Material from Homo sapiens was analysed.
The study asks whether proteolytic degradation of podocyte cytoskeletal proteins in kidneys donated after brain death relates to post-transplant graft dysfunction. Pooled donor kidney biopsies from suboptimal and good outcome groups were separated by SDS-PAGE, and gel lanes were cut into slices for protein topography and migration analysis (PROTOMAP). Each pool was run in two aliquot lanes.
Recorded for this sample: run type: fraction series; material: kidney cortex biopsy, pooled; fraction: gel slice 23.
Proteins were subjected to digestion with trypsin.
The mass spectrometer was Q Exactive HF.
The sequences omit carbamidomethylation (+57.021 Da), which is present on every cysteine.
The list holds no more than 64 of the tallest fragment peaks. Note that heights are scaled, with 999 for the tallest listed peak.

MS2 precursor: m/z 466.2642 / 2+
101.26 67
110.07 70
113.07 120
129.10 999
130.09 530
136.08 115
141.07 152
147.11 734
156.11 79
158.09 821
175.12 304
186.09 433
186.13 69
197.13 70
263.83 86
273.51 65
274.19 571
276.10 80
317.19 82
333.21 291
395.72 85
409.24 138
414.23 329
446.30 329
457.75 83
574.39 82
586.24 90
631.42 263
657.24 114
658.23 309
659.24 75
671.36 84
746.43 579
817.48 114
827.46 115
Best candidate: NADGKLSVK, 99%
Mods: none
Precursor error: +0.4 ppm
Share of listed intensity explained: 68%
Cleavages seen: 7 of 8
From protein: Costars family protein ABRACL (ABRACL, Q9P1F3)
Residues: 21-29
Organism: Homo sapiens
Fragment assignments: y1 = 147.11; y3 = 333.21; y4 = 446.30; y5 = 574.39; y6 = 631.42; y7 = 746.43; y8 = 817.48; y8²⁺ = 409.24; b2 = 186.09; y1-H2O = 129.10; y1-NH3 = 130.09; a2 = 158.09; p-NH3²⁺ = 457.75; int. GK = 186.13; int. DGKL = 414.23